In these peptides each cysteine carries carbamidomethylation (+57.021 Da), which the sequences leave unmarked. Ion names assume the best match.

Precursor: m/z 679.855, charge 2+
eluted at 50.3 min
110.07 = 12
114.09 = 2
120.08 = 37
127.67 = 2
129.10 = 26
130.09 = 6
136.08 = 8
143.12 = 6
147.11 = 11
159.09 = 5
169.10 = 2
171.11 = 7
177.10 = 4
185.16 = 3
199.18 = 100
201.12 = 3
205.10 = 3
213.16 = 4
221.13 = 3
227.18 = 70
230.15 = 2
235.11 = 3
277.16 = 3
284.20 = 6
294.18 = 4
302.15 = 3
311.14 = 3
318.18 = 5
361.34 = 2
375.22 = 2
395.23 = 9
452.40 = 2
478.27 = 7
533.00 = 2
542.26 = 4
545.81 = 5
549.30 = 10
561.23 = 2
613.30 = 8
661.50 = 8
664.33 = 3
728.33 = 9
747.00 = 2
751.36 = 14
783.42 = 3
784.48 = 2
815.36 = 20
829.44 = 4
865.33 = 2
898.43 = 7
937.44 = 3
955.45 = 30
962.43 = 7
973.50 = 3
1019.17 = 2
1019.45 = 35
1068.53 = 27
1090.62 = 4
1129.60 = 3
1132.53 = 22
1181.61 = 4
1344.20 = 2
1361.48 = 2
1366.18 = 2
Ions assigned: 120.08 [immonium F], 129.10 [y1-H2O], 130.09 [y1-NH3], 143.12 [int LG-CO], 147.11 [y1], 171.11 [int LG], 177.10 [int GF-CO], 199.18 [a2], 205.10 [int GF], 227.18 [b2], 235.11 [int FS], 277.16 [y2-NH3], 284.20 [int LLG], 294.18 [y2], 318.18 [int LGF], 395.23 [y3], 478.27 [y4-CH4SO], 542.26 [y4], 549.30 [y5-CH4SO], 613.30 [y5], 664.33 [y6-CH4SO], 728.33 [y6], 751.36 [y7-CH4SO], 815.36 [y7], 898.43 [y8-CH4SO], 955.45 [y9-CH4SO], 962.43 [y8], 1019.45 [y9], 1068.53 [y10-CH4SO], 1132.53 [y10], 1181.61 [y11-CH4SO]
Leading candidate: ILLGFSDAM[Oxidation]TFK
Estimated confidence: tentative
Other contenders: LLLGFSDAM[Oxidation]TFK - tentative
I/L variants: identical fragment masses.
Precursor neutral mass: 1357.695 Da

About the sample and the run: The sample originates from Homo sapiens. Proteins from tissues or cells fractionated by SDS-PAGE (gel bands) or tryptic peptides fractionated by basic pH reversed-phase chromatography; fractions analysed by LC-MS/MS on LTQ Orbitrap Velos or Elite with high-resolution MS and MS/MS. Recorded for this sample: clinical group: histologically normal; time: adult; material: liver; extract: SDS-PAGE gel protein fractionation; method: gel fractionation, LTQ Orbitrap Velos; fraction: 08. Protease used: trypsin. Fragmentation type: HCD.